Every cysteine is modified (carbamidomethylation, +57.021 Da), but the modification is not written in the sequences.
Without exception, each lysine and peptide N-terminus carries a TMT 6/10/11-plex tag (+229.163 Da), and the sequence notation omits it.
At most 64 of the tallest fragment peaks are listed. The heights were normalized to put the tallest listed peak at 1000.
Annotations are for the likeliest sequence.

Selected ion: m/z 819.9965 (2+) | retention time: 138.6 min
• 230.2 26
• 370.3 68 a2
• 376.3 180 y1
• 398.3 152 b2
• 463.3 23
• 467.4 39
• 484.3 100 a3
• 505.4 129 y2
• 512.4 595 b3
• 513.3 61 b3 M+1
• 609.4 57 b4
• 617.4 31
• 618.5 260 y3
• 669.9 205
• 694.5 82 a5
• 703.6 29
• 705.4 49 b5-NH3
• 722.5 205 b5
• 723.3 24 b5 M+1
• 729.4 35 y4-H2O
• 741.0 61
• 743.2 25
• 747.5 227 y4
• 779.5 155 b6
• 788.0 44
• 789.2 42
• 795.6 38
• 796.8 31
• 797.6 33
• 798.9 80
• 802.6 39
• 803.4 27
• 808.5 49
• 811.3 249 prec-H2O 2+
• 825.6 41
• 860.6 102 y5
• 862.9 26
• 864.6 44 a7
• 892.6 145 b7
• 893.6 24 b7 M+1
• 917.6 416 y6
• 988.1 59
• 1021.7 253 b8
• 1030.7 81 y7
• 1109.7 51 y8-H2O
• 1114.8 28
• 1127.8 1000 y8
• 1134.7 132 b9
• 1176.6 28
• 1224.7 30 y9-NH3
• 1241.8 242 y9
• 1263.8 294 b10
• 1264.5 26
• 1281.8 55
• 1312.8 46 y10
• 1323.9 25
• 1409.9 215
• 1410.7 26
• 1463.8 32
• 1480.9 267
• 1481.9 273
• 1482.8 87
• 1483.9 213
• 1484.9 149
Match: PANPLGIEIEK (99%)
Molecular formula: C69[13C]8H129N15[15N]2O21
Bonds covered: 10 of 10
Species: Homo sapiens
Order not shown by the fragments: none

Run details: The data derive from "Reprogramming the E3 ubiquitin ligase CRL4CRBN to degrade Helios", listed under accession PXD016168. Sample: Homo sapiens. Sample conditions: run type: fraction series; strain: Jurkat; material: cells; health: T-cell acute lymphoblastic leukemia cell line; time: 4 hours; tmt channels: vehicle (DMSO) x3, ALV1 1 µM, ALV2 1 µM; fraction: 15. Digestion of the proteins employed trypsin. Spectra from Orbitrap Fusion Lumos, fragmentation method CID. MS2 resolution: low (0.5 m/z tolerance).